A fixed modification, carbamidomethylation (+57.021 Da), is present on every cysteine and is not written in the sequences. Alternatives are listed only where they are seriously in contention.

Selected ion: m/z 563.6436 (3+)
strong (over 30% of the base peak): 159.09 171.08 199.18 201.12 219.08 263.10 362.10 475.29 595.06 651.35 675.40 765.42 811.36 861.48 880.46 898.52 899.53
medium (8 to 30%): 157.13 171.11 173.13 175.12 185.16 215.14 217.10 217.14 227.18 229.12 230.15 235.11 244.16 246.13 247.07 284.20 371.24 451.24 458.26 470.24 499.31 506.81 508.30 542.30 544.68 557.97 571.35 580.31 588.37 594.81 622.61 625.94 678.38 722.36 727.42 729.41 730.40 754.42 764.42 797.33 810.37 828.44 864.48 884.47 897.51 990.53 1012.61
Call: TKEVIQEWSLTNIK
Posterior probability: 0.99
Mods: none; Formula: C76H125N19O24; Theoretical neutral mass: 1687.9145 Da; Observed mass: 1687.909 Da; Residues the ladder does not order: T1-K2, E3-V4, T11-K14
Peak labels: immonium W 159.09, b2 230.15, b4 458.26, y4 475.29, prec-NH3+++ 557.97, b5 571.35, y5 588.37, y6 675.40, b7 828.44, y7 861.48, y8 990.53

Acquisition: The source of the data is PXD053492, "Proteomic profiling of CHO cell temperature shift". Source species: Cricetulus griseus. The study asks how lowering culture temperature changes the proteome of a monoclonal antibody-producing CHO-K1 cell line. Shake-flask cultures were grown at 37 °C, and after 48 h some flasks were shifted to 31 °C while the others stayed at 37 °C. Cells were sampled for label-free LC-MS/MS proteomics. Sample details: strain: CHO-K1 (monoclonal antibody producing); material: cells; medium: SFM-II; treatment: temperature shift to 31 °C. Digestion protease: trypsin. The mass spectrometer used was Orbitrap Eclipse, with HCD as the fragmentation method.